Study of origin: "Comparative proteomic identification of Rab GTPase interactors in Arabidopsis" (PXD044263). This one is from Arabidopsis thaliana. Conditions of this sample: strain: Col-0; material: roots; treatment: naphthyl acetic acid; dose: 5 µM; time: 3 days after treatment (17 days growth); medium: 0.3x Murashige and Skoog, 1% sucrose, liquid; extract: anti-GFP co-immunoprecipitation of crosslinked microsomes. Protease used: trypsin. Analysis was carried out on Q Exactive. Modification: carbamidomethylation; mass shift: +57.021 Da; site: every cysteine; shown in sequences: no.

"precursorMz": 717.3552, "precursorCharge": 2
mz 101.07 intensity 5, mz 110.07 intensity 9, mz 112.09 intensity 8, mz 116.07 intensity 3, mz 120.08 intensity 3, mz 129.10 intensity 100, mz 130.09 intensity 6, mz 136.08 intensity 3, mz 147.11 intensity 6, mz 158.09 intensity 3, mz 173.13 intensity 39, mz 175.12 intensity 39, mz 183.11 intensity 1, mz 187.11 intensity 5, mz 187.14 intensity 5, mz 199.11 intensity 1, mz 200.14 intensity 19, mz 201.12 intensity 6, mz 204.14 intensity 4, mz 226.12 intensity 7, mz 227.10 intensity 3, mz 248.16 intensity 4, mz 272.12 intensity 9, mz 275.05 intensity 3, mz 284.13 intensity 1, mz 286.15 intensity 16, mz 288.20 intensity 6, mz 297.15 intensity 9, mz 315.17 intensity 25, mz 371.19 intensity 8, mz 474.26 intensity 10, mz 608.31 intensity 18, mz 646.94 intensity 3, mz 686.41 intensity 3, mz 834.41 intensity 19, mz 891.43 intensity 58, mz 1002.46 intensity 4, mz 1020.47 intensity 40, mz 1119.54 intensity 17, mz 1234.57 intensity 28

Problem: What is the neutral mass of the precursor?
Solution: 1432.696 Da = 2 × (m/z − 1.00728).

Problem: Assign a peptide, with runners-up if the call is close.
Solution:
- AKDVEGPEGFQTR, 0.99

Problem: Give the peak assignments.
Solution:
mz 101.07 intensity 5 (immonium Q), mz 110.07 intensity 9 (none), mz 112.09 intensity 8 (immonium R-NH3), mz 116.07 intensity 3 (none), mz 120.08 intensity 3 (immonium F), mz 129.10 intensity 100 (none), mz 130.09 intensity 6 (none), mz 136.08 intensity 3 (none), mz 147.11 intensity 6 (none), mz 158.09 intensity 3 (y1-NH3), mz 173.13 intensity 39 (none), mz 175.12 intensity 39 (y1), mz 183.11 intensity 1 (b2-NH3), mz 187.11 intensity 5 (none), mz 187.14 intensity 5 (none), mz 199.11 intensity 1 (int. PE-CO), mz 200.14 intensity 19 (b2), mz 201.12 intensity 6 (none), mz 204.14 intensity 4 (none), mz 226.12 intensity 7 (none), mz 227.10 intensity 3 (int. PE), mz 248.16 intensity 4 (none), mz 272.12 intensity 9 (none), mz 275.05 intensity 3 (none), mz 284.13 intensity 1 (int. EGP), mz 286.15 intensity 16 (none), mz 288.20 intensity 6 (none), mz 297.15 intensity 9 (b3-H2O), mz 315.17 intensity 25 (b3), mz 371.19 intensity 8 (none), mz 474.26 intensity 10 (none), mz 608.31 intensity 18 (y5), mz 646.94 intensity 3 (none), mz 686.41 intensity 3 (none), mz 834.41 intensity 19 (y7), mz 891.43 intensity 58 (y8), mz 1002.46 intensity 4 (y9-H2O), mz 1020.47 intensity 40 (y9), mz 1119.54 intensity 17 (y10), mz 1234.57 intensity 28 (y11)

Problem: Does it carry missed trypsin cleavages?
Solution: 1; cleavage was missed after K2.

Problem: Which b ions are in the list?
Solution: b2 and b3.